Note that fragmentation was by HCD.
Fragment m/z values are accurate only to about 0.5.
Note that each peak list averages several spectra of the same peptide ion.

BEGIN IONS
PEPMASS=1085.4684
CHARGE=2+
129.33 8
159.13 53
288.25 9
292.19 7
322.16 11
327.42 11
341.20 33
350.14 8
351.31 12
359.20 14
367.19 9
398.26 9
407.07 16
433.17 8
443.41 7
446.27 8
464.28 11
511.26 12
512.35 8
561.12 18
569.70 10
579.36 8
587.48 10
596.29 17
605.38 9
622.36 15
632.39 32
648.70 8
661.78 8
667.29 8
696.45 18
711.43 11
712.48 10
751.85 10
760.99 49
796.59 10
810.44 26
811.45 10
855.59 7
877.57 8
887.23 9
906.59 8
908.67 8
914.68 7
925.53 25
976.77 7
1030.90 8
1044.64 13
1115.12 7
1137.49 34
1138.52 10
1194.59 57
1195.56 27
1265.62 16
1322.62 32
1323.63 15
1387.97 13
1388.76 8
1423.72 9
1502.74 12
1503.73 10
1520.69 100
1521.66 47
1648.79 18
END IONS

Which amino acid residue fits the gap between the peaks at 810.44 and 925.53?
The peaks are 115.09 apart, matching aspartate (D) with residue mass 115.03.

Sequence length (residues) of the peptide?
Its length is 22 residues.

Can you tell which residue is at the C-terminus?
K, lysine.

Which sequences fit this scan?
ATWYGAPTGAGPDDNGGAC(+57.02)GFK
Estimated confidence: 0.99

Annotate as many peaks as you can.
351.31: y3 | 511.26: y4 | 696.45: y7 | 810.44: y8 | 925.53: y9 | 1137.49: y11 | 1194.59: y12 | 1265.62: y13 | 1322.62: y14 | 661.78: y14++ | 1423.72: y15 | 1520.69: y16 | 760.99: y16++ | 796.59: y17++ | 1648.79: y18 | 906.59: y19++ | 359.20: b3 | 579.36: b5 | 1502.74: y16-H2O | 341.20: b3-H2O | 632.39: b6-H2O | 877.57: a9 | 622.36: a6 or y6-NH3 | 159.13: imm W | 811.45: y8 iso1 | 1138.52: y11 iso1 | 1195.56: y12 iso1 | 1323.63: y14 iso1 | 1521.66: y16 iso1

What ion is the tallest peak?
The peak at m/z 1520.69 is y16: the last 16 residues (PTGAGPDDNGGACGFK), charge 1+.